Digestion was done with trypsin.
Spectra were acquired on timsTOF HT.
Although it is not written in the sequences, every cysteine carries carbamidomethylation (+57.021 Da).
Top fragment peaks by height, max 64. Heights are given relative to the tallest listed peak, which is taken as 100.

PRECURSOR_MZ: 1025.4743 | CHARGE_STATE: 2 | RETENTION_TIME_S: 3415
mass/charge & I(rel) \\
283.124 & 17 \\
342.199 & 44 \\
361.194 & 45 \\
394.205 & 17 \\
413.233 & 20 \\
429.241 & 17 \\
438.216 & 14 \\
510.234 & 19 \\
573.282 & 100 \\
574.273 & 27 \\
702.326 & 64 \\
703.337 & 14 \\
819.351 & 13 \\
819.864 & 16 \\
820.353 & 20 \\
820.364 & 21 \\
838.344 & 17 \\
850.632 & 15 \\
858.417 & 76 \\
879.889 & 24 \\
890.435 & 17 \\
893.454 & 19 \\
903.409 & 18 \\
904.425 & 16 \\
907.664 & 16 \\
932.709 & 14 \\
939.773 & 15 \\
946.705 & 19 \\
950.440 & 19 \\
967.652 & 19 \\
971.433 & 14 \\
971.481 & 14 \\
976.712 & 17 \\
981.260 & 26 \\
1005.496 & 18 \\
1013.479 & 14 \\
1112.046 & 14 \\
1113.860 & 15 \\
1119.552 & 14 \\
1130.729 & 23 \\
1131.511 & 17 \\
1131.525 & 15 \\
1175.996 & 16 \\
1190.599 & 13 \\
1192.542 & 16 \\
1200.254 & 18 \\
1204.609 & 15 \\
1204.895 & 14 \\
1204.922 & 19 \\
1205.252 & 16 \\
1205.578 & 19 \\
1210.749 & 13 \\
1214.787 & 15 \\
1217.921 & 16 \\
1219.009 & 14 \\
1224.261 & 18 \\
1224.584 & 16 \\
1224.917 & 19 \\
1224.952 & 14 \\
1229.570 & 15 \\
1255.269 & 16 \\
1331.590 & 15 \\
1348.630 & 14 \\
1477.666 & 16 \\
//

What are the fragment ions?
361.19 = y2; 573.28 = y4; 702.33 = y5; 858.42 = y7; 971.48 = y8; 1131.53 = y9; 819.35 = y13++; 342.20 = b3; 413.23 = b4; 1192.54 = b10; 1348.63 = b12; 1477.67 = b13

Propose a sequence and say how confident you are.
{"ILDAPYDMCIGVEPDWR": "99%"}

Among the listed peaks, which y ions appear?
y2, y4, y5, y7, y8, y9 and y13.